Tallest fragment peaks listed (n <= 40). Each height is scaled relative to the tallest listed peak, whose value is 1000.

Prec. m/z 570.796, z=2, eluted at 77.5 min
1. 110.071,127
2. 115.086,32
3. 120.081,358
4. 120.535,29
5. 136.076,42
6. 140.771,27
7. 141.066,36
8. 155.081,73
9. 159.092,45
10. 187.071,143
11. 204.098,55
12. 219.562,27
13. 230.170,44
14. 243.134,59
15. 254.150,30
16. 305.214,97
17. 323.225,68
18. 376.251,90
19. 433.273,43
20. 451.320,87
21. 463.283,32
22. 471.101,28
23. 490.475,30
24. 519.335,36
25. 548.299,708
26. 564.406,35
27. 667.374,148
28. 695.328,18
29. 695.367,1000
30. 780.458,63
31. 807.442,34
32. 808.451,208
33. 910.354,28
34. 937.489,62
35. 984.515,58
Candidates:
1. (tmtpro)-AGDFLEAN (prob. 99%)
Formula: C44[13C]7H78N10[15N]2O17
Monoisotopic mass: 1139.5783 Da
Share of listed intensity explained: 76%
Backbone bonds with an ion: 6 of 7
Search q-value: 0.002
Protein: Complement C3 (C3, P01024)
Protein positions: 1172-1179
Ions assigned: 120.081 [imm(F)], 187.071 [y2-NH3+], 204.098 [y2+], 243.134 [internal-LE], 305.214 [intact tag], 376.251 [b1+], 433.273 [b2+], 548.299 [b3+], 667.374 [a4+], 695.367 [b4+], 780.458 [a5+], 808.451 [b5+], 937.489 [b6+]

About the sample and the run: The material is from Homo sapiens. Protein digestion was performed with trypsin. Acquisition details: instrument Orbitrap Exploris 480, fragmentation HCD.